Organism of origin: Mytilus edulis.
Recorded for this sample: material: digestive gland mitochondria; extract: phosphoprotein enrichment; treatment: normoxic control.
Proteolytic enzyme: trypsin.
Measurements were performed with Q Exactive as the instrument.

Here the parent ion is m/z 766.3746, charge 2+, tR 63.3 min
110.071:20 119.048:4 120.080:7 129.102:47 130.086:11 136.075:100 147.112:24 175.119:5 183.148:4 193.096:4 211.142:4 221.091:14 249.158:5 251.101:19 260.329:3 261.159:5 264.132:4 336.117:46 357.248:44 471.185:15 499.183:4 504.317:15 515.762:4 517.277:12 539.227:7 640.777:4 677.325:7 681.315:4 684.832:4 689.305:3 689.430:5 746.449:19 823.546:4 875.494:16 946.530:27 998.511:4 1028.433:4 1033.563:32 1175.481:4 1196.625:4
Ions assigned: immonium F = 120.080, y1-H2O = 129.102, y1-NH3 = 130.086, immonium Y = 136.075, y1 = 147.112, PI-CO internal = 183.148, a2 = 193.096, PI internal = 211.142, b2 = 221.091, YS internal = 251.101, b3 = 336.117, y3 = 357.248, a4 = 471.185, b4 = 499.183, y4 = 504.317, y13^2 = 684.832, y6 = 689.430, y7 = 746.449, y8 = 875.494, y9 = 946.530, b10 = 1028.433, y10 = 1033.563, y11 = 1196.625
Match: YGDYSAEGGKFPIK [99%]
Mods: none; Formula: C71H102N16O22; Observed mass: 1530.735 Da; Residues whose order the peaks leave open: G9-K10, P12-I13